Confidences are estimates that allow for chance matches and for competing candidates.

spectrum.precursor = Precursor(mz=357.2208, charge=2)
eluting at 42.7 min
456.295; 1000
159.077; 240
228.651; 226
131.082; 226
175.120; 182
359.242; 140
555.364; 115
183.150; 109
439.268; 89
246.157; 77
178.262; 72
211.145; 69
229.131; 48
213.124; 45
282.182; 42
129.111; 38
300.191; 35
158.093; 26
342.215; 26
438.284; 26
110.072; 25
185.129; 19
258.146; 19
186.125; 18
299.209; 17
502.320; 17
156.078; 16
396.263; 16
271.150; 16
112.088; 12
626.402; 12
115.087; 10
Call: SAVPLAR, secure
Molecular formula: C31H56N10O9 | Mass error: +5.4 ppm | Intensity explained: 89% | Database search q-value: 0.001 | Observed mass: 712.427 Da
What each peak is: 112.088 imm(R-17), 131.082 a_2, 158.093 y_1-17, 159.077 b_2, 175.120 y_1, 183.150 internal-PL-28, 185.129 internal-LA, 211.145 internal-PL, 228.651 y_4^2, 229.131 y_2-17, 246.157 y_2, 258.146 b_3, 282.182 internal-PLA, 342.215 y_3-17, 359.242 y_3, 438.284 y_4-18, 439.268 y_4-17, 456.295 y_4, 555.364 y_5, 626.402 y_6

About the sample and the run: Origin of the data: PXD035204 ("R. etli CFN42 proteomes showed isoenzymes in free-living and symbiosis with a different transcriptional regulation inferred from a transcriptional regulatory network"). This one is from Rhizobium etli CFN 42. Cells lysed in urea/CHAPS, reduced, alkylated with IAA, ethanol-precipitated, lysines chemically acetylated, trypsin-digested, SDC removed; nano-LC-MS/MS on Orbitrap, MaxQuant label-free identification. Sample details: strain: CFN42; material: bacteroids from root nodules; setting: symbiosis with Phaseolus vulgaris; time: 18 days post-inoculation. Protein digestion was performed with trypsin. Setup: LTQ, HCD.